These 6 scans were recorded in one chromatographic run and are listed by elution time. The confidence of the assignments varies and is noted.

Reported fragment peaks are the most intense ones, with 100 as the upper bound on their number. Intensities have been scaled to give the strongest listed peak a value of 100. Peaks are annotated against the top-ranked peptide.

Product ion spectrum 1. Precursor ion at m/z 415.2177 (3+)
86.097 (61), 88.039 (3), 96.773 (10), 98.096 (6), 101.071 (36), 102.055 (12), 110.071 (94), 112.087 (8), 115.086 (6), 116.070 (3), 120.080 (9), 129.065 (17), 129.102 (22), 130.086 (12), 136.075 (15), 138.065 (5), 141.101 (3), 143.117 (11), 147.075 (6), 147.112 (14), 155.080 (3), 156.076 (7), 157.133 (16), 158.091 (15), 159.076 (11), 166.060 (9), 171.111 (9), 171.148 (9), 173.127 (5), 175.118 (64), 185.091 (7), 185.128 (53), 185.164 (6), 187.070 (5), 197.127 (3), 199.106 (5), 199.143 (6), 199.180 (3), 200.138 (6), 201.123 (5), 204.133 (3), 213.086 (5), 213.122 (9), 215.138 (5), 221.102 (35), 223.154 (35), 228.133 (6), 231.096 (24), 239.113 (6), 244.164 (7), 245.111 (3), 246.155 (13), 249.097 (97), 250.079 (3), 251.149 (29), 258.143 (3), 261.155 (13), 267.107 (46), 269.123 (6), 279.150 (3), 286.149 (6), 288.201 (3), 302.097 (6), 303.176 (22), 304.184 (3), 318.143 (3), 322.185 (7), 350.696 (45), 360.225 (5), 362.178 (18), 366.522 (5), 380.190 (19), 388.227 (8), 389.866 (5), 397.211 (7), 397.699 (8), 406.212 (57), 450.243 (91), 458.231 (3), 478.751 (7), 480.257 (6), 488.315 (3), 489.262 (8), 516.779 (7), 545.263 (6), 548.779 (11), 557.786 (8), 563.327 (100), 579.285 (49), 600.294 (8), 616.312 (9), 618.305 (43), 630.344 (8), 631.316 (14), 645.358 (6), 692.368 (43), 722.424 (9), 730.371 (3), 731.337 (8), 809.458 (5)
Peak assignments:
* 175.118 = y1 +R
* 288.201 = y2 +L
* 488.315 = y4 +TV
* 722.424 = y6 +PH
* 809.458 = y7 +S
* 478.751 = y8 2+ +M[+15.9949]
* 557.786 = y10 2+ +GT
* 129.065 = b2 +GA
* 304.184 = y5-H2O 2+
* 548.779 = y10-H2O 2+
* 269.123 = b4-H2O
* 101.071 = a2
* 158.091 = a3
* 86.097 = imm(L/I)
* 110.071 = imm(H)
* 112.087 = imm(R-NH3)
Plausible peptides:
#1 GAGTM[+15.9949]SPHTVLR at M+1 | 55%
#2 something else | 45%
Observed mass: 1242.631 Da (M+1 peak)

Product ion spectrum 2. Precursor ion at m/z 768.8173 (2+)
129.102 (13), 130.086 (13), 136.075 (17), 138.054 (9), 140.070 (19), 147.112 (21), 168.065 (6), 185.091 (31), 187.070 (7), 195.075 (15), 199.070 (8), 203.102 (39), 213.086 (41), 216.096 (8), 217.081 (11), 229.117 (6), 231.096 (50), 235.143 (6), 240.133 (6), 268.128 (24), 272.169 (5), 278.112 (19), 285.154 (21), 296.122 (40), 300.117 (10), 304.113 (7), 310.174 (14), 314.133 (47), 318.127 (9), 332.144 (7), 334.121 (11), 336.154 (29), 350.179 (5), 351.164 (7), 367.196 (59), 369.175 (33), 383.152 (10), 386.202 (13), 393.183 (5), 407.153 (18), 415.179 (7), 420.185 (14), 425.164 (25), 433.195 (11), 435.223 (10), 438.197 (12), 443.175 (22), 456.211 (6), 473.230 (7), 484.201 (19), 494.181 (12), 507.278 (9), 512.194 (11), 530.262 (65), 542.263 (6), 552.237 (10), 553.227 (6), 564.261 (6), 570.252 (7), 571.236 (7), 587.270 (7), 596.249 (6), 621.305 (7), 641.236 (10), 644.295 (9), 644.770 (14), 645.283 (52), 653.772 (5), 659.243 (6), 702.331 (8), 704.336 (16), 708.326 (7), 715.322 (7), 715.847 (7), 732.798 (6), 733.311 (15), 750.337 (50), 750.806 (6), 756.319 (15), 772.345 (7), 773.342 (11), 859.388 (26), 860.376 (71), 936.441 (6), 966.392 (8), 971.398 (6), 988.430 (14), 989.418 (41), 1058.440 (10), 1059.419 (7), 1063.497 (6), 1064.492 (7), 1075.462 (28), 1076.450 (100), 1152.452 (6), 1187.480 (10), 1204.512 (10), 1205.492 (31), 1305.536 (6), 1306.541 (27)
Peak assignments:
* 147.112 = y1 +K
* 310.174 = y2 +Y
* 367.196 = y3 +G
* 530.262 = y4 +Y
* 645.283 = y5 +N[+0.9840]
* 773.342 = y6 +Q
* 860.376 = y7 +S
* 989.418 = y8 +E
* 1076.450 = y9 +S
* 1205.492 = y10 +E
* 1306.541 = y11 +T
* 653.772 = y11 2+
* 231.096 = b2 +ET
* 332.144 = b3 +T
* 129.102 = y1-H2O
* 130.086 = y1-NH3
* 756.319 = y6-NH3
* 971.398 = y8-H2O
* 1058.440 = y9-H2O
* 1059.419 = y9-NH3
* 1187.480 = y10-H2O
* 644.770 = y11-H2O 2+
* 213.086 = b2-H2O
* 314.133 = b3-H2O
* 443.175 = b4-H2O
* 659.243 = b6-H2O
* 203.102 = a2
* 199.070 = int ES-H2O
* 216.096 = int SQ
* 217.081 = int ES
* 300.117 = int TES-H2O
* 304.113 = int SES
* 318.127 = int TES
* 407.153 = int QN[+0.9840]Y
* 136.075 = imm(Y)
Plausible peptides:
#1 ETTESESQN[+0.9840]YGYK | 95%
Observed mass: 1535.620 Da

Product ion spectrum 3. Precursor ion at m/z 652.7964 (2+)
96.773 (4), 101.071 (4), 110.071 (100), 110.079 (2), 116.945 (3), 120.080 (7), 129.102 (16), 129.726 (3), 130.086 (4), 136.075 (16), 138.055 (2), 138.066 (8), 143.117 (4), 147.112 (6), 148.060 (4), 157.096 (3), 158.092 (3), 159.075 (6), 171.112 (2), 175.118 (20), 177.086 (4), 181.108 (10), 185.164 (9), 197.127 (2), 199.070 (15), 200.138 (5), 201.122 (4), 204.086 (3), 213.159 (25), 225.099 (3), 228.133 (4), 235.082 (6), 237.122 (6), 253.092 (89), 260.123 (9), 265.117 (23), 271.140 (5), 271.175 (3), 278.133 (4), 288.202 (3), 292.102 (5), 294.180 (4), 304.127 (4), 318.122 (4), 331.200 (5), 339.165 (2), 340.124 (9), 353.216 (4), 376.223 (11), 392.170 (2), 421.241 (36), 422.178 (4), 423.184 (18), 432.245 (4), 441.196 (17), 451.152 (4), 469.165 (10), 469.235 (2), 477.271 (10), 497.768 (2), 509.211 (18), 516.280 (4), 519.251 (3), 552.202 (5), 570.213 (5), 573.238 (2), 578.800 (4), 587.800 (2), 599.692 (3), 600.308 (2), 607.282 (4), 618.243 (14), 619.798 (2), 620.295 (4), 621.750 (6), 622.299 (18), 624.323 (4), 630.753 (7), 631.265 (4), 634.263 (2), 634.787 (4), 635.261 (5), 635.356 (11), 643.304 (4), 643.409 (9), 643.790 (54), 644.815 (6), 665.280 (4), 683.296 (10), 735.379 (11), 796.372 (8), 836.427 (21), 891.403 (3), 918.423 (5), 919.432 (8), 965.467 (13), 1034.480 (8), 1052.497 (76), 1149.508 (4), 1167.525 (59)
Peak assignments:
* 175.118 = y1 +R
* 422.178 = y3 +SC[+57.0215]
* 509.211 = y4 +S
* 622.299 = y5 +L
* 735.379 = y6 +L
* 836.427 = y7 +T
* 965.467 = y8 +E
* 1052.497 = y9 +S
* 1167.525 = y10 +D
* 253.092 = b2 +HD
* 340.124 = b3 +S
* 469.165 = b4 +E
* 570.213 = b5 +T
* 683.296 = b6 +L
* 796.372 = b7 +L
* 158.092 = y1-NH3
* 318.122 = y2-NH3
* 1034.480 = y9-H2O
* 1149.508 = y10-H2O
* 235.082 = b2-H2O
* 451.152 = b4-H2O
* 552.202 = b5-H2O
* 665.280 = b6-H2O
* 225.099 = a2
* 643.790 = prec-H2O 2+
* 201.122 = int LS
* 110.071 = imm(H)
Plausible peptides:
#1 HDSETLLSSC[+57.0215]R | 99%
Observed mass: 1303.578 Da

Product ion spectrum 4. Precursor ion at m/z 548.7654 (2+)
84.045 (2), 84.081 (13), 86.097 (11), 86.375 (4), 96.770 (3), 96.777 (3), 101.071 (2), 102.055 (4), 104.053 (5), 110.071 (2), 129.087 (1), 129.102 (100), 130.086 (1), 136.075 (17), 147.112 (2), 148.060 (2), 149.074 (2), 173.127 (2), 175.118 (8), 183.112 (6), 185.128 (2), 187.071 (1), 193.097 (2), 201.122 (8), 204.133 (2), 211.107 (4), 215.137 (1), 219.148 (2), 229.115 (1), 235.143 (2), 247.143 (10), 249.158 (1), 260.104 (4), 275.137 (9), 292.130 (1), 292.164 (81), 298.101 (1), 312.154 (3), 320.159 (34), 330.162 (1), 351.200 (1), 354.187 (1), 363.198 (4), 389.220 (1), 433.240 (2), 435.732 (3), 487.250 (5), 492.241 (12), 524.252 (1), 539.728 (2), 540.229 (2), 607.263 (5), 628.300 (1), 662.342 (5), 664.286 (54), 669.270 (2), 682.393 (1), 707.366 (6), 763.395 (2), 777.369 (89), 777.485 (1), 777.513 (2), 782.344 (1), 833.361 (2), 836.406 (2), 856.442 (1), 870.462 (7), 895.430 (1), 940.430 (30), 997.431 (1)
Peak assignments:
* 175.118 = y1 +R
* 363.198 = y3 +TS
* 492.241 = y4 +E
* 607.263 = y5 +D
* 664.286 = y6 +G
* 777.369 = y7 +L
* 940.430 = y8 +Y
* 320.159 = b2 +[+57.0215]-VY
* 433.240 = b3 +L
* 129.102 = a1
* 292.164 = a2
* 84.045 = imm(E-H2O)
* 86.097 = imm(L/I)
* 102.055 = imm(E)
* 136.075 = imm(Y)
Plausible peptides:
#1 [+57.0215]-VYLGDETSR | 85%
#2 something else | 15%
Observed mass: 1095.516 Da

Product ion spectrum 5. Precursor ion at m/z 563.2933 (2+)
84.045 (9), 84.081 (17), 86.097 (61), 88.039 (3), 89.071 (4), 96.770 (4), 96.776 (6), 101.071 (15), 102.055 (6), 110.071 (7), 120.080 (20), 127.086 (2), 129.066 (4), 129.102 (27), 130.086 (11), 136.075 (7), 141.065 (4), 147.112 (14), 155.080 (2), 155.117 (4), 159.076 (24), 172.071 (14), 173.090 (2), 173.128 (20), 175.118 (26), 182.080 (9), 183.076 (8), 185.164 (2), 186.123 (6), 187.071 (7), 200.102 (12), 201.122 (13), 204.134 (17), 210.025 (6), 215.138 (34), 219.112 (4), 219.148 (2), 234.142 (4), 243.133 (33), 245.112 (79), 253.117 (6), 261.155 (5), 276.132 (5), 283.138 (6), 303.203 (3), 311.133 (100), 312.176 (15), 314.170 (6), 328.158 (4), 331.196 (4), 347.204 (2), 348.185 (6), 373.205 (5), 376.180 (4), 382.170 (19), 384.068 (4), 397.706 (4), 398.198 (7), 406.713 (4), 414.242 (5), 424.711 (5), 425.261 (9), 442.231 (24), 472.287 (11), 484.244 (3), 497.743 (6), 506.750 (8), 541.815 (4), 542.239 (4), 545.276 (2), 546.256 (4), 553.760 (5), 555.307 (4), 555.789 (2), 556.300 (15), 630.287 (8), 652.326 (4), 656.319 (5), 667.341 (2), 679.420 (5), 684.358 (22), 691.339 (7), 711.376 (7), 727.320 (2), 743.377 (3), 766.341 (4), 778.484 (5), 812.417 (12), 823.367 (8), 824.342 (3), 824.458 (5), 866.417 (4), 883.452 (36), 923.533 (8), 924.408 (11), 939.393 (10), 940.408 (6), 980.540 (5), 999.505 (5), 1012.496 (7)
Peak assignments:
* 175.118 = y1 +R
* 312.176 = y2 +H
* 425.261 = y3 +I
* 556.300 = y4 +M
* 684.358 = y5 +Q
* 812.417 = y6 +Q
* 406.713 = y6 2+
* 883.452 = y7 +A
* 1012.496 = y8 +E
* 506.750 = y8 2+
* 243.133 = b2 +LE
* 314.170 = b3 +A
* 442.231 = b4 +Q
* 398.198 = y6-NH3 2+
* 497.743 = y8-H2O 2+
* 215.138 = a2
* 328.158 = int AQQ
* 84.045 = imm(E-H2O)
* 86.097 = imm(L/I)
* 101.071 = imm(Q)
* 102.055 = imm(E)
* 110.071 = imm(H)
Plausible peptides:
#1 LEAQQMIHR | 99%
Observed mass: 1124.572 Da

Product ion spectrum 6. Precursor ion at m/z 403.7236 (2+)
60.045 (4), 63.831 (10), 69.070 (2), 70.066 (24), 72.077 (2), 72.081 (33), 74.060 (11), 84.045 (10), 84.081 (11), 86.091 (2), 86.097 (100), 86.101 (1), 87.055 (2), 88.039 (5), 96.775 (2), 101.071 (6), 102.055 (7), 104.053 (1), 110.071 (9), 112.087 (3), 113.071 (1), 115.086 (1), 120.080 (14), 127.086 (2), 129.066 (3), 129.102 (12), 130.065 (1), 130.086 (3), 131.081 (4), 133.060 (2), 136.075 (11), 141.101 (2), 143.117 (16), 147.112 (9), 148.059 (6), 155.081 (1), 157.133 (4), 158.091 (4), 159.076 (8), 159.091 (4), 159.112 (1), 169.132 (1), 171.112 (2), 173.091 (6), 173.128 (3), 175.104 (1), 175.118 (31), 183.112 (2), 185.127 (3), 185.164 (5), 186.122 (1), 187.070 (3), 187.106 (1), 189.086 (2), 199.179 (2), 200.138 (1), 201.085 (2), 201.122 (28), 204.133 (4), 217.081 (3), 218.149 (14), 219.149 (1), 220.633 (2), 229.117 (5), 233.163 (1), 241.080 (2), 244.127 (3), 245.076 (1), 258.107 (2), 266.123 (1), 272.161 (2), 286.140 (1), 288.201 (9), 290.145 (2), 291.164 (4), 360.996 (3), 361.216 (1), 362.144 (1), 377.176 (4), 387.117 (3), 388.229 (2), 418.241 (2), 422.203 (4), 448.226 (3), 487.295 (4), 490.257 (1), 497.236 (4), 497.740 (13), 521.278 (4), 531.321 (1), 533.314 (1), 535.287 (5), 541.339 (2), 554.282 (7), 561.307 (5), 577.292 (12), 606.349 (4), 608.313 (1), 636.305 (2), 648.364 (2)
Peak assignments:
* 147.112 = y1 +K
* 204.133 = y2 +G
* 291.164 = y3 +S
* 422.203 = y4 +M
* 535.287 = y5 +L
* 648.364 = y6 +L
* 159.076 = b2 +TG
* 272.161 = b3 +L
* 129.102 = y1-H2O
* 130.086 = y1-NH3
* 186.122 = y2-H2O
* 187.106 = y2-NH3
* 74.060 = a1
* 131.081 = a2
* 60.045 = imm(S)
* 84.081 = imm(K-NH3)
* 86.097 = imm(L/I)
* 104.053 = imm(M)
Plausible peptides:
#1 TGLLMSGK | 90%
Observed mass: 805.433 Da

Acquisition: The sample: organism: Synechococcus; treatment: cyanophage infection. Digest: trypsin. Note that the data were acquired on Q Exactive with HCD fragmentation.